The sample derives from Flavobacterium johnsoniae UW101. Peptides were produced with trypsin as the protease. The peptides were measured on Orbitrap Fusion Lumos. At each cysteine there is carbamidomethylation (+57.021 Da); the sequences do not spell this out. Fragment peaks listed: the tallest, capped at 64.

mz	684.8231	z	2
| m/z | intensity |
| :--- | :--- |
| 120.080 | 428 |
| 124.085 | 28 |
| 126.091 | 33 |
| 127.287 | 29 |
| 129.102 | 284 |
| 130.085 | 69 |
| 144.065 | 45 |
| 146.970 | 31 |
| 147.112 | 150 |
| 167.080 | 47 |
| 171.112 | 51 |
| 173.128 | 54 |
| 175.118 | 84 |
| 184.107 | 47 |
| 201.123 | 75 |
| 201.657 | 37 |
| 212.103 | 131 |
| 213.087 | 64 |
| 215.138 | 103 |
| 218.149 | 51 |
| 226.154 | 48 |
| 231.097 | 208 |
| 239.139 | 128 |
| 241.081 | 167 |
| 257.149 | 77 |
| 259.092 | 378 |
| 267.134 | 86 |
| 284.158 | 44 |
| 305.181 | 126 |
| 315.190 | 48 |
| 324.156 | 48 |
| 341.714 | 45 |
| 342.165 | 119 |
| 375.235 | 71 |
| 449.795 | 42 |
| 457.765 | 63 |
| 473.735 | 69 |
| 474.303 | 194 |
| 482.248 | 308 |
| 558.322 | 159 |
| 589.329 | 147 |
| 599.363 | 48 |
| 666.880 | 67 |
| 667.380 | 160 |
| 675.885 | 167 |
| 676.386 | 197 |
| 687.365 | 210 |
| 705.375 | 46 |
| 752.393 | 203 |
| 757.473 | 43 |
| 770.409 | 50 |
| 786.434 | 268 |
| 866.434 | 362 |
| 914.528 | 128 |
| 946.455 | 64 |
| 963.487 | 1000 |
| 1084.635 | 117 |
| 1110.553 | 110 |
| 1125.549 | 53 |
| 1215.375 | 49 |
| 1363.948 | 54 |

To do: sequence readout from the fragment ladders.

With m/z 684.8231 and charge 2+, the precursor has a neutral mass of 1367.632 Da.

y-ion series, C-terminus onward, starting at 19.018 (water plus a proton):
y1 175.118: +156.100 = R
y3 375.235: +200.117 = a mass that would fit L/I + S, or T + V
y4 474.303: +99.068 = V
y5 589.329: +115.026 = D
y6 752.393: +163.064 = Y
y7 866.434: +114.041 = N
y8 963.487: +97.053 = P
y9 1110.553: +147.066 = F
What is left from the last y ion to MH+: 258.09 = maybe E + E

These steps get as far as [258.09]FPNYDV[200.117]R, leaving the gaps open.

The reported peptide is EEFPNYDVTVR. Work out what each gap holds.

EE accounts for the 258.09 gap (calc. 258.085).
TV accounts for the 200.117 gap (calc. 200.116).
Its calculated mass is 1367.636 Da, and the precursor gives 1367.632.

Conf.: firm, 99%
Explained peaks: 120.080 = immonium F; 173.128 = VT-CO internal; 175.118 = y1; 184.107 = PN-CO internal; 201.123 = VT internal; 212.103 = PN internal; 231.097 = a2; 241.081 = b2-H2O; 259.092 = b2; 375.235 = y3; 473.735 = y8-NH3^2; 474.303 = y4; 482.248 = y8^2; 589.329 = y5; 752.393 = y6; 866.434 = y7; 946.455 = y8-NH3; 963.487 = y8; 1110.553 = y9